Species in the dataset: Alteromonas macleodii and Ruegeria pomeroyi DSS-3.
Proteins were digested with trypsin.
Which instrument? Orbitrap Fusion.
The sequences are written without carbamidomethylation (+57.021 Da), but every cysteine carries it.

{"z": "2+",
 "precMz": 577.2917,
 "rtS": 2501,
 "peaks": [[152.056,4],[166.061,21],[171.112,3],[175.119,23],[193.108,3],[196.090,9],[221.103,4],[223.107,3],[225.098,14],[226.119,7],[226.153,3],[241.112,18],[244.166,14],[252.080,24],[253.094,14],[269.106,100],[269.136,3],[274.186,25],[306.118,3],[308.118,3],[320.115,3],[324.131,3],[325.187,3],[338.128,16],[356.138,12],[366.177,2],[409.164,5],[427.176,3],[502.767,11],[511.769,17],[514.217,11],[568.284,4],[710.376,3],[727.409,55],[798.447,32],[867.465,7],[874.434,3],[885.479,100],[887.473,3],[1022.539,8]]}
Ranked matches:
- MHSAPQVEVR [confident, 99%]
PTMs: none
Chemical formula: C48H80N16O15S
Calculated mass: 1152.5710 Da
Precursor mass error: -1.8 ppm
Explained intensity: 77%
Cleavages seen: 6 of 9
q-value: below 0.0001
Organism: Ruegeria pomeroyi
Neutral mass: 1152.569 Da
Labelled peaks: y1 175.119; HS internal 225.098; PQ internal 226.119; a2 241.112; b2 269.106; y2 274.186; PQV internal 325.187; b3-H2O 338.128; b3 356.138; b4-H2O 409.164; b4 427.176; y9-H2O++ 502.767; y9++ 511.769; prec-H2O++ 568.284; y6-NH3 710.376; y6 727.409; y7 798.447; y8-H2O 867.465; y8 885.479; y9 1022.539